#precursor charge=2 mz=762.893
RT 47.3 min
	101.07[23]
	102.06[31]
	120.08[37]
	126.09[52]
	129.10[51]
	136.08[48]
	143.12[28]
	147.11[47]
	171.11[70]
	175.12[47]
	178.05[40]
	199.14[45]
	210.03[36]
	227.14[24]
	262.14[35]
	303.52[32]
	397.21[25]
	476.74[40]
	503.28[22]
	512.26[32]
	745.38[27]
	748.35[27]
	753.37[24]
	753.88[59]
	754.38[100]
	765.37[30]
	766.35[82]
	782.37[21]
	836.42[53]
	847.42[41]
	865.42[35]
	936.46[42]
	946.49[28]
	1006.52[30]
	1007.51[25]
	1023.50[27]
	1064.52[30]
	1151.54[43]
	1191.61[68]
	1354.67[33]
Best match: [+42.0106]-KYGGAAVAFDQIDK
Match confidence: probable, 90%
Mods: acetylation on the N-terminus | Matched intensity: 48% | Backbone bonds with an ion: 8 of 13 | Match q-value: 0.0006 | Protein: Elongation factor Tu (tuf, A0ABT6T976)
Peak identities: {"y1 +K": 147.11, "y2 +D": 262.14, "y4 +QI": 503.28, "y6 +FD": 765.37, "y7 +A": 836.42, "y9 +AV": 1006.52, "y12 +GGA": 1191.61, "y13 +Y": 1354.67, "b1 +[+42.0106]-K": 171.11, "y1-H2O": 129.10, "y6-NH3": 748.35, "a1": 143.12, "prec-H2O(2+)": 753.88, "immonium Q": 101.07, "immonium F": 120.08, "immonium Y": 136.08, "prec-H2O(2+) 13C": 754.38}

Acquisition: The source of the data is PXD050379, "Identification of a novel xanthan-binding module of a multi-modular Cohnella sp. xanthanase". The origin of the sample is Cohnella sp. Culture supernatants in LDS buffer, short NuPAGE run, in-gel trypsin digestion; nanoLC C18 110 min gradient on Q Exactive HF-X, positive DDA HCD; MaxQuant LFQ. Sample details: strain: 56 VKM B-36720; genome: JAZDQE000000000; material: culture supernatant (secretome); extract: in-gel tryptic digest. Digest: trypsin. Fragmented by HCD.